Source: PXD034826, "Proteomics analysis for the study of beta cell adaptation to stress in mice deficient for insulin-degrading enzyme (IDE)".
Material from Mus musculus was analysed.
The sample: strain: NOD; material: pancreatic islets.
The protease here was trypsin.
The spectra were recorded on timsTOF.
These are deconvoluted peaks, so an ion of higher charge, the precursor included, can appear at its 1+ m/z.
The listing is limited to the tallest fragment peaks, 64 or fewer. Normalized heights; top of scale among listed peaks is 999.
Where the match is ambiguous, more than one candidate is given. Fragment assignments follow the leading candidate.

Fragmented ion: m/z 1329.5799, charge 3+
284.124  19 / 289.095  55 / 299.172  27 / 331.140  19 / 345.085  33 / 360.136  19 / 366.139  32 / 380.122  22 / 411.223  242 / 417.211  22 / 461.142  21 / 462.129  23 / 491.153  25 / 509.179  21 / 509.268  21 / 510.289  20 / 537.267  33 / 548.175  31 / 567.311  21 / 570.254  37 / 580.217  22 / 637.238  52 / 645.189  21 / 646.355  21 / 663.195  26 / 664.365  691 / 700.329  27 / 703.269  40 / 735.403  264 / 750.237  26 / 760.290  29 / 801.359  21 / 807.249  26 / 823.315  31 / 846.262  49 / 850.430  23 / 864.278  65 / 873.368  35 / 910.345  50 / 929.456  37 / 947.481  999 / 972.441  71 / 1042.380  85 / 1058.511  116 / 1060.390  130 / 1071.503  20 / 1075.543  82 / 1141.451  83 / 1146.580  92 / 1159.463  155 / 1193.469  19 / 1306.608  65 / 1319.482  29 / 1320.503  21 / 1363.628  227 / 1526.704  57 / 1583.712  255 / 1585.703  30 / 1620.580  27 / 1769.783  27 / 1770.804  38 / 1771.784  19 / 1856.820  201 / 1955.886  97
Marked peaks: y3 +YTK (411.223) | y4 +V (510.289) | y5 +G (567.311) | y6 +P (664.365) | y7 +A (735.403) | y8 +D (850.430) | y9 +P (947.481) | y10 +Q (1075.543) | y11 +A (1146.580) | y12 +C(+57.02) (1306.608) | y13 +G (1363.628) | y14 +Y (1526.704) | y15 +G (1583.712) | y16 +W (1769.783) | y17 +S (1856.820) | y18 +V (1955.886) | b4 (491.153) | b5 +G (548.175) | b6 +D (663.195) | b7 +S (750.237) | b8 +G (807.249) | b9 +G (864.278) | b11 +PV (1060.390) | b12 +V (1159.463) | b13 +C(+57.02) (1319.482) | b16 +N(+0.98)GE (1620.580) | y6-H2O (646.355) | y9-H2O (929.456) | y10-NH3 (1058.511) | b3-H2O (345.085) | b6-H2O (645.189) | b9-H2O (846.262) | b11-H2O (1042.380) | b12-H2O (1141.451) | PDA internal (284.124) | C(+57.02)Q internal (289.095) | LQG internal (299.172) | SWG internal (331.140) | PGVY internal (417.211) | C(+57.02)QGD internal (461.142) | C(+57.02)N(+0.98)GE internal (462.129) | PDAPGV internal (537.267)
Top candidate: DSC(+57.02)QGDSGGPVVC(+57.02)N(+0.98)GELQGIVSWGYGC(+57.02)AQPDAPGVYTK
Est. probability: 95%
Modifications: carbamidomethylation on C3, carbamidomethylation on C13, deamidation on N14 and carbamidomethylation on C27
Calculated monoisotopic mass: 3985.7193 Da
Explained intensity: 87%
Cleavages seen: 26 of 37
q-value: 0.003
Source protein: Anionic trypsin-2 (Prss2, P07146)
Location: 194-231
Organism: Mus musculus
Observed mass: 3985.718 Da
Order taken from the database: D1-Q4, P10-V11, N14-E16, L17-I20, Y36-K38